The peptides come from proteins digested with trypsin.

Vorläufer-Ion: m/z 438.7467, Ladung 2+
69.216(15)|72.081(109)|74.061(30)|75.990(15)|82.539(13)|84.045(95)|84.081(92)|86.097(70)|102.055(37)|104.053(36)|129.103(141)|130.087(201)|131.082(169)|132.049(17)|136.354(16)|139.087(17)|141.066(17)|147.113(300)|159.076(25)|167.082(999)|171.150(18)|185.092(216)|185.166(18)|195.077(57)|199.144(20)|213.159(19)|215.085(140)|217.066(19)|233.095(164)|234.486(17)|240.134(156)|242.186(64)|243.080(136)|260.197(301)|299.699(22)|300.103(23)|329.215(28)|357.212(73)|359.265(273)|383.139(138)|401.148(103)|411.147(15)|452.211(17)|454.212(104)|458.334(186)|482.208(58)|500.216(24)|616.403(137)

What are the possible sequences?
EMGTVVLK
Certainty: near certain, 99%

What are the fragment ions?
72.081 immonium V; 74.061 immonium T; 84.045 immonium E-H2O; 84.081 immonium K-NH3; 86.097 immonium L/I; 102.055 a1; 104.053 immonium M; 129.103 y1-H2O; 130.087 y1-NH3; 131.082 int(GT-CO); 141.066 int(GT-H2O); 147.113 y1; 159.076 int(GT); 171.150 int(VV-CO); 185.166 int(VL-CO); 199.144 int(VV); 213.159 int(VL); 233.095 a2; 242.186 y2-H2O; 243.080 b2-H2O; 260.197 y2; 299.699 y6-H2O²⁺; 300.103 b3-H2O; 357.212 int(GTVV); 359.265 y3; 401.148 b4-H2O; 458.334 y4; 500.216 b5-H2O; 616.403 y6

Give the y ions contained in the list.
y1, y2, y3, y4 and y6.

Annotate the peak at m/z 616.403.
The peak at m/z 616.403 belongs to y6, i.e. the last 6 residues (GTVVLK), charge 1+.